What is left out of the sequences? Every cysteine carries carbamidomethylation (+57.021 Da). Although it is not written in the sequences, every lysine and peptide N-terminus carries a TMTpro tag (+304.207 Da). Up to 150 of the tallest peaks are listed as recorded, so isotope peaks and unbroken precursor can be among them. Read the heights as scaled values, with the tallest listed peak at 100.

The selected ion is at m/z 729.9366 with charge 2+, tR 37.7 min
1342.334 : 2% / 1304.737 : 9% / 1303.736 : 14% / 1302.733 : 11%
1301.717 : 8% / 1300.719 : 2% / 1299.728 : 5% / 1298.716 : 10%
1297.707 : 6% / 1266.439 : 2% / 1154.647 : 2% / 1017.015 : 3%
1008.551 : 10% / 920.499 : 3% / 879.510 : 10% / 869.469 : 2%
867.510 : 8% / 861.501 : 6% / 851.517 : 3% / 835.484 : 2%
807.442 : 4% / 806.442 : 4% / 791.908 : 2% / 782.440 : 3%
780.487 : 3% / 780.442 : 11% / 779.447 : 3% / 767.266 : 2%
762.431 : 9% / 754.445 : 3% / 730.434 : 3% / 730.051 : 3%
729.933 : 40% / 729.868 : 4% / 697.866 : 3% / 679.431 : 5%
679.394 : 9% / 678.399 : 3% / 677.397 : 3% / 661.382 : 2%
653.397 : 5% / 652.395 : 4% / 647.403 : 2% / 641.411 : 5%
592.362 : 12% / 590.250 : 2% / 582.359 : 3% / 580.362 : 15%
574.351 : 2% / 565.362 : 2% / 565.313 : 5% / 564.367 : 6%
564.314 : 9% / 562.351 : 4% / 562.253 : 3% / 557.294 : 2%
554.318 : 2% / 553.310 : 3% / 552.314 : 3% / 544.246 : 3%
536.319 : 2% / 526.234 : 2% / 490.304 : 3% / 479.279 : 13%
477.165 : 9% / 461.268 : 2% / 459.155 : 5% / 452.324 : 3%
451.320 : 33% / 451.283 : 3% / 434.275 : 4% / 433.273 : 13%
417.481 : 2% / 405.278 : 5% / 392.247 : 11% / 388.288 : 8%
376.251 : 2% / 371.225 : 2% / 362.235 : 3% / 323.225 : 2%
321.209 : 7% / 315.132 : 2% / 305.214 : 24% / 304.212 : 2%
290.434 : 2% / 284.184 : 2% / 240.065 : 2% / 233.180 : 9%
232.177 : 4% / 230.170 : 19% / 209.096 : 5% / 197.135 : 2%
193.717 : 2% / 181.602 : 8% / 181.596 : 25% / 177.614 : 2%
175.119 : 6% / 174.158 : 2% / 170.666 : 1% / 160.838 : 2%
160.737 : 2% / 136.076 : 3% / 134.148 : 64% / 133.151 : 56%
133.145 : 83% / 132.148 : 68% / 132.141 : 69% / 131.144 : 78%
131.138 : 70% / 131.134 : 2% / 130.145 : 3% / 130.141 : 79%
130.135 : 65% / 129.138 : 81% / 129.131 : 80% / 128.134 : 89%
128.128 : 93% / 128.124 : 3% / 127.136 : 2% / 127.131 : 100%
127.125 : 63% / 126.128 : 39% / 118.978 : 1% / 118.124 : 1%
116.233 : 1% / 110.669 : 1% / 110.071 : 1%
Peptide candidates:
1. SSISTVEK, 0.99
Molecular formula: C51[13C]14H113N11[15N]4O21
Calculated monoisotopic mass: 1457.8587 Da
Explained intensity: 80%
Bond coverage: 7 of 7
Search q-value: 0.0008
From protein: Solute carrier organic anion transporter family member 2B1 (Slco2b1, Q8BXB6)
Location: 63-70
Precursor neutral mass: 1457.859 Da
Order not shown by the fragments: none
Assigned peaks: 451.320 = y1 | 580.362 = y2 | 679.431 = y3 | 867.510 = y5 | 392.247 = b1 | 479.279 = b2 | 592.362 = b3 | 679.394 = b4 | 780.442 = b5 | 879.510 = b6 | 1008.551 = b7 | 562.351 = y2-H2O | 461.268 = b2-H2O | 574.351 = b3-H2O | 661.382 = b4-H2O | 762.431 = b5-H2O | 861.501 = b6-H2O | 451.283 = a2 | 564.367 = a3 | 851.517 = a6 | 729.933 = precursor²⁺ | 305.214 = cleaved tag | 126.128 = reporter ion | 127.125 = reporter ion | 127.131 = reporter ion | 127.136 = reporter ion | 128.124 = reporter ion | 128.128 = reporter ion | 128.134 = reporter ion | 129.131 = reporter ion | 129.138 = reporter ion | 130.135 = reporter ion | 130.141 = reporter ion | 130.145 = reporter ion | 131.134 = reporter ion | 131.138 = reporter ion | 131.144 = reporter ion | 132.141 = reporter ion | 132.148 = reporter ion | 133.145 = reporter ion | 133.151 = reporter ion | 134.148 = reporter ion | 452.324 = y1 13C | 730.434 = precursor²⁺ 13C

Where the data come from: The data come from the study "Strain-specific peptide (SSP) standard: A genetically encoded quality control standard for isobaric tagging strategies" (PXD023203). Organism of origin: Mus musculus. The digest was prepared with trypsin. Instrument used: Orbitrap Eclipse. Fragmentation used: HCD.